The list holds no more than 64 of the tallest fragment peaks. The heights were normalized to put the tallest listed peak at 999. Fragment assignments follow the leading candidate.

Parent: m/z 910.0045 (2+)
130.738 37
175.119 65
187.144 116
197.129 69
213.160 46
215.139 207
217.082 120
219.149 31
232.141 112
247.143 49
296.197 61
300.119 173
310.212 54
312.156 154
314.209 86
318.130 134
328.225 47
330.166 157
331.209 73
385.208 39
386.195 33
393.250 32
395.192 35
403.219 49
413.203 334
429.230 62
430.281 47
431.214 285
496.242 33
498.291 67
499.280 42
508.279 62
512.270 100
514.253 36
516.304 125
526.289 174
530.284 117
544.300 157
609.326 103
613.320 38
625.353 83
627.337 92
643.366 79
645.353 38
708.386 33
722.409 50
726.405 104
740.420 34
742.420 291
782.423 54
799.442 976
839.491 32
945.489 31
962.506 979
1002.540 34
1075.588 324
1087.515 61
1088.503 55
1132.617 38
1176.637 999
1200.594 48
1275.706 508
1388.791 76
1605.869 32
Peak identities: y1 at 175.12; a2 at 187.14; b2-H2O at 197.13; int. LV at 213.16; b2 at 215.14; int. TD at 217.08; y2 at 232.14; int. TLV-H2O at 296.20; int. TDT-H2O at 300.12; b3-H2O at 312.16; int. TLV at 314.21; int. TDT at 318.13; b3 at 330.17; y3 at 331.21; a4 at 403.22; b4-H2O at 413.20; y4 at 430.28; b4 at 431.21; a5 at 516.30; b5-H2O at 526.29; b5 at 544.30; b6-H2O at 625.35; b6 at 643.37; b7-H2O at 726.41; y7 at 742.42; y8-NH3 at 782.42; y8 at 799.44; b8-H2O at 839.49; y9 at 962.51; y10 at 1075.59; y11 at 1176.64; y12 at 1275.71; y13 at 1388.79
Rank 1: LTDTLVTLYGPNTVVGR
Est. probability: 99%
Theoretical neutral mass: 1817.9887 Da | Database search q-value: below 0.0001 | Observed mass: 1817.994 Da

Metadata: Proteolysis: trypsin. Peptides were fragmented with HCD.